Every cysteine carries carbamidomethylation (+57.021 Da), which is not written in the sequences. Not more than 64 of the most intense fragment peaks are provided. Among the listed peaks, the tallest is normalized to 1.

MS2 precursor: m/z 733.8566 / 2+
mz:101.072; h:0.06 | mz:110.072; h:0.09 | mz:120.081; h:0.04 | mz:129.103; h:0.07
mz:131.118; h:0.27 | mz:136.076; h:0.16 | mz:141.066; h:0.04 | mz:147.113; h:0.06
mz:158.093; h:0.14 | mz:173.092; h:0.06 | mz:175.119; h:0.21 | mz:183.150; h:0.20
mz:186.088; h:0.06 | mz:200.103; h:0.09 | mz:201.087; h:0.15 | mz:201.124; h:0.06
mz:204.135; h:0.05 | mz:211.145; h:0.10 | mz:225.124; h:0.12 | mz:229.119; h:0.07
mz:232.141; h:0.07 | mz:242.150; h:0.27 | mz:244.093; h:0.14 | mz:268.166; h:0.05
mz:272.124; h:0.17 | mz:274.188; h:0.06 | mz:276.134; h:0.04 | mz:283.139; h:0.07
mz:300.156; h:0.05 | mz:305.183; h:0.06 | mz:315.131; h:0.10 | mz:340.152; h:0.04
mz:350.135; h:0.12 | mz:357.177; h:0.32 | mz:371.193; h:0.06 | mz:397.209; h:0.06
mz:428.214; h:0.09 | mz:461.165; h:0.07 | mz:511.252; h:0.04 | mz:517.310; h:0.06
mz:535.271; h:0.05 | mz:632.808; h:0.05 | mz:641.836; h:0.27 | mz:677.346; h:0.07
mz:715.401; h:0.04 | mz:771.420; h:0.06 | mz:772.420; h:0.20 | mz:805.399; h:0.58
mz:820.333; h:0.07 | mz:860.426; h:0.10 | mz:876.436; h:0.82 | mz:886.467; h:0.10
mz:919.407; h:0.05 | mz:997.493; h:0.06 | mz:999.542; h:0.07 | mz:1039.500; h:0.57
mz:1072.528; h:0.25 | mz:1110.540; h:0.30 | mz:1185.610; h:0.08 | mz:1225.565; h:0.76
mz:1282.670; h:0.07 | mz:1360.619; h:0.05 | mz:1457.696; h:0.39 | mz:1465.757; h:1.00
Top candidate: LQDAYAAGCATLGR (99%)
Molecular formula: C61H99N19O21S; Calculated mass: 1465.6984 Da; Explained intensity: 51%; Protein match: biotin--[biotin carboxyl-carrier protein] ligase (birA3, A0ABY3Z4K1); Location: 232-245
Peak annotations:
mz:101.072; h:0.06; ion:imm(Q) | mz:110.072; h:0.09; ion:? | mz:120.081; h:0.04; ion:? | mz:129.103; h:0.07; ion:?
mz:131.118; h:0.27; ion:? | mz:136.076; h:0.16; ion:imm(Y) | mz:141.066; h:0.04; ion:? | mz:147.113; h:0.06; ion:?
mz:158.093; h:0.14; ion:y1-NH3 | mz:173.092; h:0.06; ion:internal AT | mz:175.119; h:0.21; ion:y1 | mz:183.150; h:0.20; ion:?
mz:186.088; h:0.06; ion:? | mz:200.103; h:0.09; ion:internal AAG | mz:201.087; h:0.15; ion:? | mz:201.124; h:0.06; ion:?
mz:204.135; h:0.05; ion:? | mz:211.145; h:0.10; ion:? | mz:225.124; h:0.12; ion:b2-NH3 | mz:229.119; h:0.07; ion:?
mz:232.141; h:0.07; ion:y2 | mz:242.150; h:0.27; ion:b2 | mz:244.093; h:0.14; ion:internal QD | mz:268.166; h:0.05; ion:?
mz:272.124; h:0.17; ion:? | mz:274.188; h:0.06; ion:? | mz:276.134; h:0.04; ion:? | mz:283.139; h:0.07; ion:?
mz:300.156; h:0.05; ion:? | mz:305.183; h:0.06; ion:? | mz:315.131; h:0.10; ion:internal QDA | mz:340.152; h:0.04; ion:b3-NH3
mz:350.135; h:0.12; ion:internal DAY | mz:357.177; h:0.32; ion:b3 | mz:371.193; h:0.06; ion:? | mz:397.209; h:0.06; ion:?
mz:428.214; h:0.09; ion:b4 | mz:461.165; h:0.07; ion:? | mz:511.252; h:0.04; ion:y10-H2O^2 | mz:517.310; h:0.06; ion:y5
mz:535.271; h:0.05; ion:? | mz:632.808; h:0.05; ion:? | mz:641.836; h:0.27; ion:? | mz:677.346; h:0.07; ion:y6
mz:715.401; h:0.04; ion:? | mz:771.420; h:0.06; ion:? | mz:772.420; h:0.20; ion:? | mz:805.399; h:0.58; ion:y8
mz:820.333; h:0.07; ion:? | mz:860.426; h:0.10; ion:? | mz:876.436; h:0.82; ion:y9 | mz:886.467; h:0.10; ion:?
mz:919.407; h:0.05; ion:? | mz:997.493; h:0.06; ion:? | mz:999.542; h:0.07; ion:? | mz:1039.500; h:0.57; ion:y10
mz:1072.528; h:0.25; ion:? | mz:1110.540; h:0.30; ion:y11 | mz:1185.610; h:0.08; ion:? | mz:1225.565; h:0.76; ion:y12
mz:1282.670; h:0.07; ion:? | mz:1360.619; h:0.05; ion:? | mz:1457.696; h:0.39; ion:? | mz:1465.757; h:1.00; ion:?

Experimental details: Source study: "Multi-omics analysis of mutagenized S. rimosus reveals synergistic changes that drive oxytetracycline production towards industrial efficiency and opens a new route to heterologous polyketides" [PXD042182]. Source organism: Streptomyces rimosus subsp. rimosus. Proteins were proteolysed with trypsin. The measurements were made on Q Exactive HF. Charge deconvolution was applied to those fragments whose charge was readable.